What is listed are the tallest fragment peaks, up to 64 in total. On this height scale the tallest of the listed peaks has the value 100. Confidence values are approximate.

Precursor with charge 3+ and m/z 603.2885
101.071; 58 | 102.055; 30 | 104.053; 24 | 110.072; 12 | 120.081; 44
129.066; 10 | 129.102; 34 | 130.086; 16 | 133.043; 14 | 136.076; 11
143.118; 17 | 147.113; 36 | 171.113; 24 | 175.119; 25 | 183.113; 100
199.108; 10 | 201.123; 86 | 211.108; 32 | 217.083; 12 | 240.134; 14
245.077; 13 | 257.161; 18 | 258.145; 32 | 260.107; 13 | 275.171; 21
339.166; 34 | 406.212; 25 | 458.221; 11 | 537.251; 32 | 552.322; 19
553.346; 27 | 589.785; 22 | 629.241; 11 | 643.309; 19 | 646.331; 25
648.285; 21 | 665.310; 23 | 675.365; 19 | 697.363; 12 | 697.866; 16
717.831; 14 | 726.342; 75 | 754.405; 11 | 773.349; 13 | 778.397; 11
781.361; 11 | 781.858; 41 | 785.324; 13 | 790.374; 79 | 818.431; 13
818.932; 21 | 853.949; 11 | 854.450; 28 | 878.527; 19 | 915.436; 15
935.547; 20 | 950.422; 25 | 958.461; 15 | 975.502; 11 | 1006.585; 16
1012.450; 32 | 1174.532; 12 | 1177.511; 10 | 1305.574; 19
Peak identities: 101.071 = imm. Q, 102.055 = a1, 104.053 = imm. M, 129.102 = y1-H2O, 130.086 = y1-NH3, 133.043 = imm. C(cam), 147.113 = y1, 201.123 = a2, 211.108 = b2-H2O, 217.083 = DE-CO internal, 245.077 = DE internal, 257.161 = y2-H2O, 258.145 = y2-NH3, 260.107 = QM internal, 275.171 = y2, 339.166 = b3-H2O, 406.212 = y3, 537.251 = y4, 589.785 = y9++, 646.331 = y10++, 648.285 = y5-NH3, 665.310 = y5, 717.831 = y11-NH3++, 726.342 = y11++, 778.397 = y6, 781.361 = y12-H2O++, 781.858 = y12-NH3++, 790.374 = y12++, 1012.450 = b8-H2O
Candidate: EVQC[+57.0215]LRDELQMMQK (confidence 99%)
Modifications: carbamidomethylation on C4
Calculated monoisotopic mass: 1806.8427 Da
Error: +0.6 ppm
Backbone bonds with an ion: 10 of 13
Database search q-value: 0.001
Protein match: TRIO and F-actin-binding protein (TRIOBP, Q9H2D6)
Location: 2299-2312
Organism: Homo sapiens
Precursor neutral mass: 1806.844 Da
Order not fixed by the main ion series: E1-V2, R6-E8

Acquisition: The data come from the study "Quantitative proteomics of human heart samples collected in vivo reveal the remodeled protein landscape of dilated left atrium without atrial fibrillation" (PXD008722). The sample material stems from Homo sapiens. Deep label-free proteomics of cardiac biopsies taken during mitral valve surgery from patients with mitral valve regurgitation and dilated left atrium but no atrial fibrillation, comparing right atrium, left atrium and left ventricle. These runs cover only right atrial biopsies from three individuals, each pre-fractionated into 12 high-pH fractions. Sample details: material: right atrium biopsy; clinical group: mitral valve regurgitation; fraction: 7. Digestion: trypsin. Mass spectrometer Q Exactive, fragmentation HCD.